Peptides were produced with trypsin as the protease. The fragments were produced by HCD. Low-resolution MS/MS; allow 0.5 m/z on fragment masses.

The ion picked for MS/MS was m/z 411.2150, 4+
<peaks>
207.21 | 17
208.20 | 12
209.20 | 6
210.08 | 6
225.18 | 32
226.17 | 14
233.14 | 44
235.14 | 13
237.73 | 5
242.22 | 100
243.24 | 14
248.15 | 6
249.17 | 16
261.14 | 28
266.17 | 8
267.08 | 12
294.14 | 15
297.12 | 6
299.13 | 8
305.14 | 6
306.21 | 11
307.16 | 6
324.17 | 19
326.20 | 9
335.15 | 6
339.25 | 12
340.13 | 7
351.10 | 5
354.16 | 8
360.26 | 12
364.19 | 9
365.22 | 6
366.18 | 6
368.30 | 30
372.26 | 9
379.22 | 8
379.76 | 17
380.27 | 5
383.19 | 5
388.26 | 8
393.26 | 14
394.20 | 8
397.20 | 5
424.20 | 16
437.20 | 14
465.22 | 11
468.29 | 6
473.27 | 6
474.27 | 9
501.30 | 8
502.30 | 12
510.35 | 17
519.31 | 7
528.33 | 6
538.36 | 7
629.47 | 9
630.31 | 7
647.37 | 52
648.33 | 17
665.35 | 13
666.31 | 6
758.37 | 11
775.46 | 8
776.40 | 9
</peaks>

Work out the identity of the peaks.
[(294.14, "y2 +FK"), (528.33, "y4 +SF"), (397.20, "y6++ +QH"), (242.22, "b2 +IQ"), (339.25, "b3 +P"), (502.30, "b4 +Y"), (776.40, "y6-NH3"), (225.18, "b2-NH3"), (474.27, "a4"), (510.35, "y12+++ or y4-H2O"), (647.37, "b5-H2O or y5-H2O"), (665.35, "y5 or b5")]

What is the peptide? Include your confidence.
IQPYYALQHSFFK
Certainty: 99%
Runners-up: -

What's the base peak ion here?
m/z: 242.22 | Ion: b2 | Description: the first 2 residues (IQ), charge 1+

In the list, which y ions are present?
y2, y4 and y6.

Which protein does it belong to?
Dual specificity tyrosine-phosphorylation-regulated kinase 1A (DYRK1A, Q13627), residues 468 to 480.

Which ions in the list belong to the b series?
b2, b3 and b4.